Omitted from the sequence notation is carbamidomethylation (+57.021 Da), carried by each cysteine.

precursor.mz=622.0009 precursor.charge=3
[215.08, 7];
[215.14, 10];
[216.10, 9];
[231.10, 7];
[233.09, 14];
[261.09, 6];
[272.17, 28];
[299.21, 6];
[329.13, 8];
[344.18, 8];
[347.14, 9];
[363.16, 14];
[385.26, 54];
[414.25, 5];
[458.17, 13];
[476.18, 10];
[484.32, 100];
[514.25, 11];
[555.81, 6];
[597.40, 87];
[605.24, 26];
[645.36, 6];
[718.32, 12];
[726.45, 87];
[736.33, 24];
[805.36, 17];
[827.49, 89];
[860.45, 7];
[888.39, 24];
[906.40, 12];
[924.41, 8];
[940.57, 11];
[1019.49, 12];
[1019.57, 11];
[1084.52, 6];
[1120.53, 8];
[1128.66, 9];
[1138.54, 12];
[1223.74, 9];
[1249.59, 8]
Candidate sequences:
1. EMSQFLSTLTEIVLPR - 0.99
Modified residues: none
Chemical formula: C83H138N20O26S
Calculated mass: 1862.9812 Da
Error: -0.2 ppm
Intensity explained: 86%
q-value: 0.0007
Residues the ladder does not order: E1-M2, S3-Q4, F5-L6, S7-T8, P15-R16
Assigned peaks:
ion	m/z
y4	484.32
y7	827.49
y5	597.40
y6	726.45
y3	385.26
y2	272.17
b5-H2O	605.24
b6	736.33
b7-H2O	805.36
a2	233.09
int SQF	363.16
b4-H2O	458.17
b10	1138.54
b9-H2O	1019.49
b6-H2O	718.32
b8-H2O	906.40
y8	940.57
b4	476.18
y11-H2O	1223.74
int SQ	216.10
y10	1128.66
int LTE	344.18
b8	924.41
b11-H2O	1249.59
b10-H2O	1120.53
b2	261.09
y5++	299.21
y7++	414.25

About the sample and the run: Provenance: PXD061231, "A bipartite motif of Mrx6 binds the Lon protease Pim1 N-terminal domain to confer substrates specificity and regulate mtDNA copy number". The specimen is from Saccharomyces cerevisiae. Sample conditions: material: mitochondria. Proteins were proteolysed with trypsin. Acquired on impact II. The software merged each recognised isotope cluster into one peak at charge 1.